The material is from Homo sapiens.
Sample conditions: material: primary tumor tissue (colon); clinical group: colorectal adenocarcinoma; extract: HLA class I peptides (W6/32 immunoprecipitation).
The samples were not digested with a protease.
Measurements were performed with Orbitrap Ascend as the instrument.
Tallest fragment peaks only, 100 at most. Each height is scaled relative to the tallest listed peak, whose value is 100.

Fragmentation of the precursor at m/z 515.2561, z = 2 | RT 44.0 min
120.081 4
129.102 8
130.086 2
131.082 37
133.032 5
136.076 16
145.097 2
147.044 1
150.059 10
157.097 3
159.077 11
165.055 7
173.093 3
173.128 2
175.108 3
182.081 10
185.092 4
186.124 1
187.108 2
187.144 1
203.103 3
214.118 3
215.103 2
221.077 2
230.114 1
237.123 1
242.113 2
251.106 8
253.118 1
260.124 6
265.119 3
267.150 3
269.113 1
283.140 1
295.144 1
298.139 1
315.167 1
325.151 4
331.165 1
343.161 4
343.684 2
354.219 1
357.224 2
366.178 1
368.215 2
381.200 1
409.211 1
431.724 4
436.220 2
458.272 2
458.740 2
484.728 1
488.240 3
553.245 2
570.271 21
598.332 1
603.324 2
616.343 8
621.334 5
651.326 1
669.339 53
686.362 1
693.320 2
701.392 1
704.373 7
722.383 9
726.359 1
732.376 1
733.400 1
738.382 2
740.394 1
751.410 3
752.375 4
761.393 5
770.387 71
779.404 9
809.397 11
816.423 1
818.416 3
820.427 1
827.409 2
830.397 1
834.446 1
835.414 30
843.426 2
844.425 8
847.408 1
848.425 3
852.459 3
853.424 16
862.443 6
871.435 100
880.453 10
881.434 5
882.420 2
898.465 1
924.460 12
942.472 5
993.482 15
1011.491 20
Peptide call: SATTVRYTM - firm, 99%
Modified residues: none
Molecular formula: C43H72N12O15S
Calculated monoisotopic mass: 1028.4961 Da
Cleavages seen: 8 of 8
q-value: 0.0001
Protein match: Sodium/hydrogen exchanger 3 (SLC9A3, P48764)
Residues: 331-339
Measured neutral mass: 1028.498 Da
Matched peaks:
| m/z | ion |
|---|---|
| 131.082 | a2+ |
| 136.076 | Y immonium |
| 145.097 | internal-AT-CO |
| 150.059 | y1+ |
| 159.077 | b2+ |
| 173.093 | internal-AT |
| 175.108 | internal-TT-CO |
| 185.092 | internal-TT-H2O |
| 203.103 | internal-TT |
| 237.123 | internal-YT-CO |
| 242.113 | b3-H2O+ |
| 251.106 | y2+ |
| 260.124 | b3+ |
| 265.119 | internal-YT |
| 343.161 | b4-H2O+ |
| 357.224 | internal-TVR |
| 381.200 | b7-H2O++ |
| 431.724 | b8-H2O++ |
| 436.220 | y7++ |
| 458.272 | internal-TTVR |
| 553.245 | y4-NH3+ |
| 570.271 | y4+ |
| 598.332 | b6-H2O+ |
| 616.343 | b6+ |
| 651.326 | y5-H2O+ |
| 669.339 | y5+ |
| 751.410 | a7+ |
| 752.375 | y6-H2O+ |
| 761.393 | b7-H2O+ |
| 770.387 | y6+ |
| 779.404 | b7+ |
| 852.459 | a8+ |
| 853.424 | y7-H2O+ |
| 862.443 | b8-H2O+ |
| 871.435 | y7+ |
| 880.453 | b8+ |
| 924.460 | y8-H2O+ |
| 942.472 | y8+ |